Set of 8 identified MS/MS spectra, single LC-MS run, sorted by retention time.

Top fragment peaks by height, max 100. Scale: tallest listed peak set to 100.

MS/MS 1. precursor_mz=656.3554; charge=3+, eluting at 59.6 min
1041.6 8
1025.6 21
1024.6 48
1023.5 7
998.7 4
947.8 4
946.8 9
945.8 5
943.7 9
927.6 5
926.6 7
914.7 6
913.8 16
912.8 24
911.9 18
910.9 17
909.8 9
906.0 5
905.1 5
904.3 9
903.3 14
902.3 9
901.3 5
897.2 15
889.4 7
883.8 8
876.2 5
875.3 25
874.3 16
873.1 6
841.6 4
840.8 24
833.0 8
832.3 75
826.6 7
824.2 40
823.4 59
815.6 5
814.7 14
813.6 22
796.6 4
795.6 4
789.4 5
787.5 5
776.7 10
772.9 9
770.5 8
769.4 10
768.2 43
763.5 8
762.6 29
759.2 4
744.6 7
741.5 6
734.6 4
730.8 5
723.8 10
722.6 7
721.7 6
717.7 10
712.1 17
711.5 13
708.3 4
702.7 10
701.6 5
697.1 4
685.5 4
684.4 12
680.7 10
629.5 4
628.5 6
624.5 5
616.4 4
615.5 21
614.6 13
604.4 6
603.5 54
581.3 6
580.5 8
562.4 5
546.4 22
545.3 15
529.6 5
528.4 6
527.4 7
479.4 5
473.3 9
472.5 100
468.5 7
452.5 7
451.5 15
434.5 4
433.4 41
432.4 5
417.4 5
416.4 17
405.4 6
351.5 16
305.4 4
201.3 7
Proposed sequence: (+304.21)-QLSEFDIEREQLR (almost certain)
Matched intensity: 46%
Stretches of unproven order: S3-E4, F5-D6, I7-E8
Ions assigned:
mz,ion
416.4,y(3)+
545.3,y(4)+
701.6,y(5)+
351.5,y(5)++
943.7,y(7)+
472.5,y(7)++
603.5,y(9)++
711.5,y(11)++
768.2,y(12)++
433.4,b(1)+
546.4,b(2)+
762.6,b(4)+
1024.6,b(6)+
712.1,b(9)++
776.7,b(10)++
840.8,b(11)++
897.2,b(12)++
527.4,y(4)-H2O+
684.4,y(5)-NH3+
813.6,y(6)-NH3+
615.5,b(3)-H2O+
405.4,a(1)+
417.4,y(3)+ iso1
434.5,b(1)+ iso1
685.5,y(5)-NH3+ iso1
763.5,b(4)+ iso1
814.7,y(6)-NH3+ iso1
1025.6,b(6)+ iso1

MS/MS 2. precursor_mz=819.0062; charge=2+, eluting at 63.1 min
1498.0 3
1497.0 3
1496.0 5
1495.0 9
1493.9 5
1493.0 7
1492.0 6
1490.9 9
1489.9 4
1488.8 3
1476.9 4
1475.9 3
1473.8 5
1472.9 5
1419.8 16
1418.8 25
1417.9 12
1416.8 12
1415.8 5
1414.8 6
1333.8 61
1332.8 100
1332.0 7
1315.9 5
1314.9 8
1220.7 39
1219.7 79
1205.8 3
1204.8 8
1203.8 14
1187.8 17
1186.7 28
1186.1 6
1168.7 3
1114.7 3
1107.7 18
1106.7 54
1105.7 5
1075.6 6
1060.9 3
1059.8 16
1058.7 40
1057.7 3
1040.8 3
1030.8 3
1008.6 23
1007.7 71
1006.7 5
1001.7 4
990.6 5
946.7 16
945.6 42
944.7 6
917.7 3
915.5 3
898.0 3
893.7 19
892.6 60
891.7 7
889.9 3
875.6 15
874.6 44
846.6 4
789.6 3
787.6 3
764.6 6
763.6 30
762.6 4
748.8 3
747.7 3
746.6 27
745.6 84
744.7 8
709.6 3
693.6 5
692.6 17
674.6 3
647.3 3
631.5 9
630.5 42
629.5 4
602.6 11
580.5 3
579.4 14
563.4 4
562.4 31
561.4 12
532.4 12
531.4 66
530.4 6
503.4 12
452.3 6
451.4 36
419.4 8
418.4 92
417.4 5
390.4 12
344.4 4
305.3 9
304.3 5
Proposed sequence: (+304.21)-LLVDEAIQK(+304.21) (almost certain)
Matched intensity: 68%
Stretches of unproven order: none
Ions assigned:
mz,ion
451.4,y(1)+
579.4,y(2)+
692.6,y(3)+
763.6,y(4)+
892.6,y(5)+
1007.7,y(6)+
1106.7,y(7)+
1219.7,y(8)+
418.4,b(1)+
531.4,b(2)+
630.5,b(3)+
745.6,b(4)+
874.6,b(5)+
945.6,b(6)+
1058.7,b(7)+
1186.7,b(8)+
561.4,y(2)-H2O+
562.4,y(2)-NH3+
674.6,y(3)-H2O+
990.6,y(6)-NH3+
1040.8,b(7)-H2O+
1168.7,b(8)-H2O+
390.4,a(1)+
503.4,a(2)+
602.6,a(3)+
846.6,a(5)+
419.4,b(1)+ iso1
452.3,y(1)+ iso1
532.4,b(2)+ iso1
563.4,y(2)-NH3+ iso1
580.5,y(2)+ iso1
631.5,b(3)+ iso1
693.6,y(3)+ iso1
764.6,y(4)+ iso1
893.7,y(5)+ iso1
946.7,b(6)+ iso1
1008.6,y(6)+ iso1
1059.8,b(7)+ iso1
1107.7,y(7)+ iso1
1187.8,b(8)+ iso1
1220.7,y(8)+ iso1

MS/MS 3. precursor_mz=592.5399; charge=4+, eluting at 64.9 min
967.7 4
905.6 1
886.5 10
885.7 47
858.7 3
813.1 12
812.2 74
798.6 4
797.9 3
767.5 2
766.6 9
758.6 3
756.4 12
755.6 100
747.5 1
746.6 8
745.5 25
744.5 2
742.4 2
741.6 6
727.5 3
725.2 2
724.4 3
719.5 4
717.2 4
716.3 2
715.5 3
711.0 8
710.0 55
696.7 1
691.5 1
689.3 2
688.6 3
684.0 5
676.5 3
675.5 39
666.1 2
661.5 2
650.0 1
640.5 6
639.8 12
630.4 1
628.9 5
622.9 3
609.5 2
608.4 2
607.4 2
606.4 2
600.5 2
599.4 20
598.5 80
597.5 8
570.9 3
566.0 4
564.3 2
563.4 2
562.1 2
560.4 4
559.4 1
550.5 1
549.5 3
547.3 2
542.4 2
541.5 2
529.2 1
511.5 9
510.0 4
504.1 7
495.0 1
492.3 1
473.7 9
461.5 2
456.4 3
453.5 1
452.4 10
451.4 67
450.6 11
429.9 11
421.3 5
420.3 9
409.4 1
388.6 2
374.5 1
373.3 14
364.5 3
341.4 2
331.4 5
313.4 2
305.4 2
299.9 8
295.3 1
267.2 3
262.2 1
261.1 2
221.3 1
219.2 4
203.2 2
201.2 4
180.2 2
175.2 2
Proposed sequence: (+304.21)-DEGLHC(+57.02)DFAC(+57.02)LM(+15.99)FK(+304.21) (almost certain)
Matched intensity: 63%
Stretches of unproven order: G3-L4, H5-F8
Ions assigned:
mz,ion
451.4,y(1)+
598.5,y(2)+
299.9,y(2)++
745.5,y(3)+
373.3,y(3)++
858.7,y(4)+
429.9,y(4)++
420.3,b(1)+
549.5,b(2)+
719.5,b(4)+
639.8,b(8)++
675.5,b(9)++
755.6,b(10)++
812.2,b(11)++
885.7,b(12)++
727.5,y(3)-H2O+
452.4,y(1)+ iso1
550.5,b(2)+ iso1
599.4,y(2)+ iso1
746.6,y(3)+ iso1

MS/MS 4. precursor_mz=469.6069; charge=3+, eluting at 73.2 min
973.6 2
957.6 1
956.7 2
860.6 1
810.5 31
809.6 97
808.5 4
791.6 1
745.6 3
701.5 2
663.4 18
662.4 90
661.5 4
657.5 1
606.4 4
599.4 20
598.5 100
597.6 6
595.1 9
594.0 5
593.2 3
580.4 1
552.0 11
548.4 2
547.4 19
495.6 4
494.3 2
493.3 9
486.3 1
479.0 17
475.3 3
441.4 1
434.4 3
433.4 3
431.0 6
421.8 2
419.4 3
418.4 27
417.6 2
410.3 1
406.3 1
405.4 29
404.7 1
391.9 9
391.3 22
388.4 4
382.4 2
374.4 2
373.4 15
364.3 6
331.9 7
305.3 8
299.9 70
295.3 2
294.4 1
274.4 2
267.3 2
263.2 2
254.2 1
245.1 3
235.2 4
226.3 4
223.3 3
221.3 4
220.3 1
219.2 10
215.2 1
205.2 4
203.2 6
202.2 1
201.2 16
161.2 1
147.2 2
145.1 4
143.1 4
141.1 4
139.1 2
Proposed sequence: (+304.21)-IFPFFIYR (highly likely)
Matched intensity: 71%
Stretches of unproven order: F2-P3, I6-R8
Ions assigned:
mz,ion
226.3,y(3)++
598.5,y(4)+
299.9,y(4)++
745.6,y(5)+
373.4,y(5)++
495.6,y(7)++
418.4,b(1)+
662.4,b(3)+
809.6,b(4)+
405.4,b(4)++
479.0,b(5)++
433.4,y(3)-H2O+
547.4,b(2)-H2O+
419.4,b(1)+ iso1
548.4,b(2)-H2O+ iso1
599.4,y(4)+ iso1
663.4,b(3)+ iso1
810.5,b(4)+ iso1

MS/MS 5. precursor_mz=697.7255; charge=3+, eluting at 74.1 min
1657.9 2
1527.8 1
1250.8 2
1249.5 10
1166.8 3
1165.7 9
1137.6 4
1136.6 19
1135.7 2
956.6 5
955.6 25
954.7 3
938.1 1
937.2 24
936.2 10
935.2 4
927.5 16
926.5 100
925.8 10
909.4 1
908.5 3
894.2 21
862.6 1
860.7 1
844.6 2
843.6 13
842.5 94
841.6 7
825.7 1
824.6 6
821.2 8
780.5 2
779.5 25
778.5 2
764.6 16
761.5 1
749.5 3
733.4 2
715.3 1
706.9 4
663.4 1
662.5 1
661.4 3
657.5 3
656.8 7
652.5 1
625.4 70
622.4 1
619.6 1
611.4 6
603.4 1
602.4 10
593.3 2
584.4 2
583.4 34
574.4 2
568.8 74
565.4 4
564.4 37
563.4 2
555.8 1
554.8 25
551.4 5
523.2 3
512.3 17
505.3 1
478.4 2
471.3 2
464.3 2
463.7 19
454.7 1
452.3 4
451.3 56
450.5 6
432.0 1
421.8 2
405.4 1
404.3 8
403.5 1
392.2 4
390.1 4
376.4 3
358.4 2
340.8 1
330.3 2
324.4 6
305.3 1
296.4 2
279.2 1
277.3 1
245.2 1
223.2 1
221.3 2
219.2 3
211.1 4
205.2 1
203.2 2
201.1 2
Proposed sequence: (+304.21)-VM(+15.99)EVM(+15.99)PLIYDLK(+304.21) (almost certain)
Matched intensity: 75%
Stretches of unproven order: E3-V4, Y9-D10
Ions assigned:
mz,ion
451.3,y(1)+
564.4,y(2)+
842.5,y(4)+
421.8,y(4)++
955.6,y(5)+
1165.7,y(7)+
583.4,y(7)++
656.8,y(8)++
404.3,b(1)+
551.4,b(2)+
779.5,b(4)+
926.5,b(5)+
463.7,b(5)++
512.3,b(6)++
1136.6,b(7)+
568.8,b(7)++
625.4,b(8)++
1527.8,b(10)+
764.6,b(10)++
821.2,b(11)++
661.4,y(3)-H2O+
824.6,y(4)-H2O+
574.4,y(7)-H2O++
908.5,b(5)-H2O+
376.4,a(1)+
405.4,b(1)+ iso1
452.3,y(1)+ iso1
565.4,y(2)+ iso1
662.5,y(3)-H2O+ iso1
780.5,b(4)+ iso1
825.7,y(4)-H2O+ iso1
843.6,y(4)+ iso1
909.4,b(5)-H2O+ iso1
927.5,b(5)+ iso1
956.6,y(5)+ iso1
1137.6,b(7)+ iso1
1166.8,y(7)+ iso1

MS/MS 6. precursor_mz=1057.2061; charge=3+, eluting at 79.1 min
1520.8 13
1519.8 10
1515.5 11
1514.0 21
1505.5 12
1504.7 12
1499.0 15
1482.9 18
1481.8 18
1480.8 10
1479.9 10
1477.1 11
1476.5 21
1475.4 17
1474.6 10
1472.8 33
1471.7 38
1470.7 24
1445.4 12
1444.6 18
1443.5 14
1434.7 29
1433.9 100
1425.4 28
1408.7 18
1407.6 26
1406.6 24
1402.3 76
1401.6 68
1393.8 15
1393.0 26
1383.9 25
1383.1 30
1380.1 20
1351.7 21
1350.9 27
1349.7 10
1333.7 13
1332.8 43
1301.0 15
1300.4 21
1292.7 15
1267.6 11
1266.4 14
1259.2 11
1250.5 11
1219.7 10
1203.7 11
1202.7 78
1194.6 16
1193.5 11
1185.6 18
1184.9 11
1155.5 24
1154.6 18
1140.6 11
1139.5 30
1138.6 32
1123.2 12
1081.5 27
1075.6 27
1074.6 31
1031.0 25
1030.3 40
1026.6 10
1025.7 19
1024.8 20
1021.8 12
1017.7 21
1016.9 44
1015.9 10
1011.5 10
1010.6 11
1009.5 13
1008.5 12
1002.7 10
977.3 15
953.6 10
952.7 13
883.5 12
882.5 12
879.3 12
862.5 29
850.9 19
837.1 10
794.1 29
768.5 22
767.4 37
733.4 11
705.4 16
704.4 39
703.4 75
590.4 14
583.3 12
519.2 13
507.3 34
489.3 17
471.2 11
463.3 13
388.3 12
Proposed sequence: (+304.21)-TTPEEYEK(+304.21)LGFQGAQDLANM(+15.99)FR (almost certain)
Matched intensity: 18%
Stretches of unproven order: P3-E4, Y6-K8, A14-D16, L17-A18, N19-R22
Ions assigned:
mz,ion
583.3,y(4)+
767.4,y(6)+
1081.5,y(9)+
1138.6,y(10)+
1470.7,y(13)+
1383.1,y(21)++
507.3,b(2)+
733.4,b(4)+
862.5,b(5)+
794.1,b(8)++
879.3,b(10)++
952.7,b(11)++
1016.9,b(12)++
489.3,b(2)-H2O+
1154.6,b(7)+ or y(17)++
768.5,y(6)+ iso1

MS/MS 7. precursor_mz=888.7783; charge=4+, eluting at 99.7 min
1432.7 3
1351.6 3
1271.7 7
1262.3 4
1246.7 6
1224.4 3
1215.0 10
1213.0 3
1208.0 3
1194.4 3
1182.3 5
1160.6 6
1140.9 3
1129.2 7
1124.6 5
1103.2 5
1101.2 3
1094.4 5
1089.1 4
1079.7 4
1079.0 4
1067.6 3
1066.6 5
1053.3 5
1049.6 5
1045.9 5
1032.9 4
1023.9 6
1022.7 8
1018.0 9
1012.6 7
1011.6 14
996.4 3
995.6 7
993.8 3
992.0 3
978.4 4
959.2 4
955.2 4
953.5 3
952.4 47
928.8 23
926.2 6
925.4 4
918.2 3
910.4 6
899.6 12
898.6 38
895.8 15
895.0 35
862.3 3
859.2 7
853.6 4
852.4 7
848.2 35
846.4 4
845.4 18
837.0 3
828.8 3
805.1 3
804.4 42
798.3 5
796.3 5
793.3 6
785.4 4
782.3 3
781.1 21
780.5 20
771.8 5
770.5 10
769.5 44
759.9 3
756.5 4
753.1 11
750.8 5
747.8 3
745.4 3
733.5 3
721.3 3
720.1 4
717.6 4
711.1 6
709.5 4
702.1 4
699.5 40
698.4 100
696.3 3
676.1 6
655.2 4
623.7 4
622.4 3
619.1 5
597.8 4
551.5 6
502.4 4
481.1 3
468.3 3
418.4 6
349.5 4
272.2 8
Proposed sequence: (+304.21)-GK(+304.21)LGELVDGLVVPSALVTAILEAPVTEPR (almost certain)
Matched intensity: 39%
Stretches of unproven order: G1-V11, P13-A15, L16-A19, P24-V25, T26-E27, P28-R29
Ions assigned:
mz,ion
272.2,y(2)+
502.4,y(4)+
698.4,y(6)+
769.5,y(7)+
898.6,y(8)+
1011.6,y(9)+
845.4,b(11)++
895.0,b(12)++
1022.7,b(15)++
1215.0,b(19)++
699.5,y(6)+ iso1
770.5,y(7)+ iso1
899.6,y(8)+ iso1
1012.6,y(9)+ iso1

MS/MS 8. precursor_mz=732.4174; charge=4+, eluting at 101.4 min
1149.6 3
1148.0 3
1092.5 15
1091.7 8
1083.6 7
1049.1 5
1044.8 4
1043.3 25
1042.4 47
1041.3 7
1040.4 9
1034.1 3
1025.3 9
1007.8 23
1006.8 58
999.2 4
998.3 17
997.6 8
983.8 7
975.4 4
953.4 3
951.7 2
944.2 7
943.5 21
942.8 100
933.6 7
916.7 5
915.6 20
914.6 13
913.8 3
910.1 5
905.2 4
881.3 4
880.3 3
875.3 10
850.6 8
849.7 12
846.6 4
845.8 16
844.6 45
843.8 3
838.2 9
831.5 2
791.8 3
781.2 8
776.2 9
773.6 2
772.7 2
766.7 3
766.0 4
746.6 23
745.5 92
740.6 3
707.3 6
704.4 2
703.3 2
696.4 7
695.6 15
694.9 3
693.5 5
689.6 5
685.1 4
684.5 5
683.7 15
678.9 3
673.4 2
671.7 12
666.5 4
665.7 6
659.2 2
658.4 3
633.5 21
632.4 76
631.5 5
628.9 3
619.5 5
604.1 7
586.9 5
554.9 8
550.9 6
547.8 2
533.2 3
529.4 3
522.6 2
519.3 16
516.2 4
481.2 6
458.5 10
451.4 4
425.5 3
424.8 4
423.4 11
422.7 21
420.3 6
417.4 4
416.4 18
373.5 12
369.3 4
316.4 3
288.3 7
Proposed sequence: (+304.21)-DVLLVAQGEM(+15.99)ALEEFLK(+304.21)QIR (almost certain)
Matched intensity: 57%
Stretches of unproven order: G8-E9, A11-E14, F15-L16, I19-R20
Ions assigned:
mz,ion
288.3,y(2)+
416.4,y(3)+
554.9,y(6)++
776.2,y(10)++
849.7,y(11)++
942.8,y(13)++
1006.8,y(14)++
671.7,y(14)+++
1042.4,y(15)++
420.3,b(1)+
519.3,b(2)+
632.4,b(3)+
745.5,b(4)+
373.5,b(4)++
844.6,b(5)+
422.7,b(5)++
915.6,b(6)+
458.5,b(6)++
1040.4,b(16)++
417.4,y(3)+ iso1
633.5,b(3)+ iso1
746.6,b(4)+ iso1
916.7,b(6)+ iso1

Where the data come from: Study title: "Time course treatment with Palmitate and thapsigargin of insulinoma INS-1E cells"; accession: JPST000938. organism=Rattus rattus. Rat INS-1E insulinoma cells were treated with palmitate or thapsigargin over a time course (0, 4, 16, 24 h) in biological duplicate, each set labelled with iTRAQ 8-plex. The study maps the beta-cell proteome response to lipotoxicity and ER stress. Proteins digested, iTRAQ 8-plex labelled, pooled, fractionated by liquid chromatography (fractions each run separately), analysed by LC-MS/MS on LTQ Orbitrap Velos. The sample: material: INS-1E insulinoma cells; strain: INS-1E. Digested with trypsin. Data were collected with CID fragmentation on LTQ Orbitrap Velos. MS2 resolution: low (0.5 m/z tolerance).